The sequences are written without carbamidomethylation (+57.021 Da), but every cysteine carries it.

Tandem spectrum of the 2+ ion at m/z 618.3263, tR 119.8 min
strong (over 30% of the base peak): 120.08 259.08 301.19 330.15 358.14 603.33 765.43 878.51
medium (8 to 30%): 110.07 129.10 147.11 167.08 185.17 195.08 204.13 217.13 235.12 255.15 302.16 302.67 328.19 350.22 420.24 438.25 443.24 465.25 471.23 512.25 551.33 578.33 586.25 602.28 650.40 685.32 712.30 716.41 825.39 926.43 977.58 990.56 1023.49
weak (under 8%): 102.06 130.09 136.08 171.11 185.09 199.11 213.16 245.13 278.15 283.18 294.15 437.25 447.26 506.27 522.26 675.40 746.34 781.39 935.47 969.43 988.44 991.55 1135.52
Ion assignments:
y1	147.11
y2	204.13
y3	301.19
y4	438.25
y5	551.33
y6	650.40
y7	765.43
y8	878.51
y9	977.58
b2	259.08
b3	358.14
b4	471.23
b6	685.32
b8	935.47
y1-H2O	129.10
y1-NH3	130.09
y3-H2O	283.18
y4-H2O	420.24
b2-CH4SO	195.08
b3-CH4SO	294.15
b5-CH4SO	522.26
b7-NH3	781.39
a3	330.15
a4	443.24
internal VI-CO	185.17
internal VI	213.16
internal HP	235.12
internal VID	328.19
internal VLH	350.22
internal DVLH	465.25
imm. H	110.07
Top hit: Q[-17.0265]M[+15.9949]VIDVLHPGK [very likely, 85%]
Modifications: ammonia loss on Q1 and oxidation on M2 | Calculated monoisotopic mass: 1234.6380 Da | Intensity explained: 67%

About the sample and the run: Conditions of this sample: organism: Gallus gallus; fraction: high-pH fraction 7. Proteolysis: trypsin. The fragmentation method was HCD, and the measurements were made on Q Exactive.